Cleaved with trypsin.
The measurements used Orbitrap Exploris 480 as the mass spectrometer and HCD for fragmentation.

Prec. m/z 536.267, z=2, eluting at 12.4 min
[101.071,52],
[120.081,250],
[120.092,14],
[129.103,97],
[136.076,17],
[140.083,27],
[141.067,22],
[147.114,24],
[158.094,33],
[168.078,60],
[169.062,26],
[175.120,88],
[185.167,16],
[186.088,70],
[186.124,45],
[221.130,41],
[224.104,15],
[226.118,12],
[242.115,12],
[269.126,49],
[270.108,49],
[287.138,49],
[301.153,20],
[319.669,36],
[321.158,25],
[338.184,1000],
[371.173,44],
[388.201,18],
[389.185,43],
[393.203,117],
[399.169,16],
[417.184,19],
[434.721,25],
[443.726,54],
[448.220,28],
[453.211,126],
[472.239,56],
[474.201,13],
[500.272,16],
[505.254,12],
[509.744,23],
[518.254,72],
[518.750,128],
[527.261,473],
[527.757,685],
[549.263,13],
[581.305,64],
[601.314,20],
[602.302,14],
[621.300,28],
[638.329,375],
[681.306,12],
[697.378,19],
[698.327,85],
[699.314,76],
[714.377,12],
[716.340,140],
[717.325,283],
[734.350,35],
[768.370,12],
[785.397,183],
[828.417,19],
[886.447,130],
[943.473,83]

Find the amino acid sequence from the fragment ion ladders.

The precursor m/z of 536.267 at charge 2+ translates to a neutral mass of 1070.519 Da.

y ions read from the C-terminal end; the starting point is water plus a proton (19.018):
y1 175.120: +156.102 = R
y2 338.184: +163.064 = Y
y3 453.211: +115.027 = D
y4 581.305: +128.094 = K
y5 638.329: +57.024 = G
y6 785.397: +147.068 = F
y7 886.447: +101.050 = T
y8 943.473: +57.026 = G
Delta (MH+ - last y): 128.05 = Q

The b-ion series, read from the N-terminus, with a start of 1.007 (one proton):
b2 186.088: +185.081 = tentatively A + N, or G + Q, order unknown
b3 287.138: +101.050 = T
b(n) 734.350: +447.212 = a stretch that the mass alone does not identify
Whole peptide (MH+, less water) minus the last b ion: 319.17 = tentatively R + Y, order unknown

Matched peptide: QGTFGKDYR. Calculated mass: 1070.515 Da.

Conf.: 99%
Fragment ions: {"175.12": "y1", "338.18": "y2", "453.21": "y3", "581.31": "y4", "638.33": "y5", "319.67": "y5++", "785.40": "y6", "393.20": "y6++", "886.45": "y7", "443.73": "y7++", "943.47": "y8", "472.24": "y8++", "186.09": "b2", "287.14": "b3", "734.35": "b7", "321.16": "y2-NH3", "621.30": "y5-NH3", "768.37": "y6-NH3", "434.72": "y7-H2O++", "168.08": "b2-H2O", "169.06": "b2-NH3", "269.13": "b3-H2O", "270.11": "b3-NH3", "474.20": "b5-NH3", "601.31": "b6-H2O", "602.30": "b6-NH3", "716.34": "b7-H2O", "717.33": "b7-NH3", "101.07": "a1", "158.09": "a2", "527.26": "p-H2O++", "527.76": "p-NH3++", "186.12": "internal GK", "301.15": "internal GKD", "448.22": "internal FGKD", "120.08": "imm. F", "136.08": "imm. Y"}